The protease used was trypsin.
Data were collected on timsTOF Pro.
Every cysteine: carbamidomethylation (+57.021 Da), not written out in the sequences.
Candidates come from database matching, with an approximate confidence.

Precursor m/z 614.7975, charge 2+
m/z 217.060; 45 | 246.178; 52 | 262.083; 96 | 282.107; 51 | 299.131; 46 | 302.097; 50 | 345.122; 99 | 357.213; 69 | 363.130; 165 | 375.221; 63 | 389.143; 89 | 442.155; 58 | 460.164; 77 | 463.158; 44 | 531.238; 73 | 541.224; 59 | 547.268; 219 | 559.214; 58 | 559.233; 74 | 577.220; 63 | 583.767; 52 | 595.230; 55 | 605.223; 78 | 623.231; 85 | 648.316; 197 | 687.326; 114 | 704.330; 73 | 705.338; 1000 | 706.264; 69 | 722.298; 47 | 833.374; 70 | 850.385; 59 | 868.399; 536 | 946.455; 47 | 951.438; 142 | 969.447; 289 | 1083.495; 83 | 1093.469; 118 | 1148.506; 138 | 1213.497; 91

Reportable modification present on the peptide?
No, none.

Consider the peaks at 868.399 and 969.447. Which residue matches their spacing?
The gap equals 101.048 and corresponds to threonine (T), which has a residue mass of 101.048.

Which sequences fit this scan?
MKTYGTGDEVK
Conf.: almost certain
Next best: none

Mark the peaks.
246.178 [y2]; 375.221 [y3]; 547.268 [y5]; 648.316 [y6]; 705.338 [y7]; 868.399 [y8]; 969.447 [y9]; 357.213 [y3-H2O]; 687.326 [y7-H2O]; 850.385 [y8-H2O]; 951.438 [y9-H2O]; 302.097 [int. GDE]